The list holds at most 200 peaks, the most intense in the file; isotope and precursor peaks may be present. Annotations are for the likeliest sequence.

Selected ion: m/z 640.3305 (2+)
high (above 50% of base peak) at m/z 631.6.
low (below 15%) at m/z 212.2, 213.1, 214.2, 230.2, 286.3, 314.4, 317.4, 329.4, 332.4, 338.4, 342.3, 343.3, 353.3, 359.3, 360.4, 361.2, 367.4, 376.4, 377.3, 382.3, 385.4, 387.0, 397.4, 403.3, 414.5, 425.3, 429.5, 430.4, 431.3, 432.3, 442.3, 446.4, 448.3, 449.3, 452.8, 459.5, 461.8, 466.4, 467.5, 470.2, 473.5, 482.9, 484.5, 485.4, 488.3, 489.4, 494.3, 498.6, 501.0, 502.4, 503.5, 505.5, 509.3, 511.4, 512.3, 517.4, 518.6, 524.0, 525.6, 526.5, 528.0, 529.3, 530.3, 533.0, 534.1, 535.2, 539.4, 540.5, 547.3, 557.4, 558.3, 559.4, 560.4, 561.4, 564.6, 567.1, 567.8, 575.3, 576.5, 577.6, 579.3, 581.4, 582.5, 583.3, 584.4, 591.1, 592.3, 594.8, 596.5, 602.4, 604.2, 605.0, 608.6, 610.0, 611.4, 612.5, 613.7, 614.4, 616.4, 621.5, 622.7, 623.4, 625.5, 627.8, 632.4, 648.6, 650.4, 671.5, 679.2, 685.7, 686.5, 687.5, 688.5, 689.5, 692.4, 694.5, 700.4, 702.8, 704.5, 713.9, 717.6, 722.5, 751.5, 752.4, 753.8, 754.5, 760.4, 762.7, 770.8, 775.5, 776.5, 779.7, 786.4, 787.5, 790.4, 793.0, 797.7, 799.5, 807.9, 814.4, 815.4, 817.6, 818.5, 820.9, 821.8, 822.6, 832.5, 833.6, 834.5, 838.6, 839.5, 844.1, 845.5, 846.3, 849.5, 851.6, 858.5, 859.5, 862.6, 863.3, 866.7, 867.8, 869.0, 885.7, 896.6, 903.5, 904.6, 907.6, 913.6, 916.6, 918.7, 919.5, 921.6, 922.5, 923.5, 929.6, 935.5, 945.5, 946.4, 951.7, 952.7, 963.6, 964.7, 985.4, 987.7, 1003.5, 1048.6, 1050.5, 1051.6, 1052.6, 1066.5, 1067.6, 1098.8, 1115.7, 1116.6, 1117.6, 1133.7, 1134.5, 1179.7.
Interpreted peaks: y3 = 317.4 | b3-NH3 = 360.4 | b3-NH3 M+1 = 361.2 | b4-NH3 = 431.3 | b4-NH3 M+1 = 432.3 | y4 = 446.4 | b5-NH3 = 488.3 | b5-NH3 M+1 = 489.4 | y5 = 559.4 | y5 M+1 = 560.4 | precursor-H2O++ = 631.6 | y6 = 688.5 | y6 M+1 = 689.5 | y7 = 775.5 | y7 M+1 = 776.5 | y8 = 832.5 | y8 M+1 = 833.6 | y9 = 903.5 | y9 M+1 = 904.6 | y10 = 1050.5 | y10 M+1 = 1051.6 | b11-NH3 = 1116.6 | b11-NH3 M+1 = 1117.6
Peptide: QTFAGSELEGLK (0.99)
Modified residues: none
Formula: C56H90N14O20
Intensity explained: 54%
Cleavages seen: 8 of 11
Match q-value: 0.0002
Neutral mass: 1278.646 Da
Order not shown by the fragments: Q1-T2, G10-K12

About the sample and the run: The study's record names Bathymodiolus thermophilus and Bathymodiolus azoricus. Sample details: material: gill tissue. Protein cleavage by trypsin. Expect fragment mass errors of up to 0.5 m/z.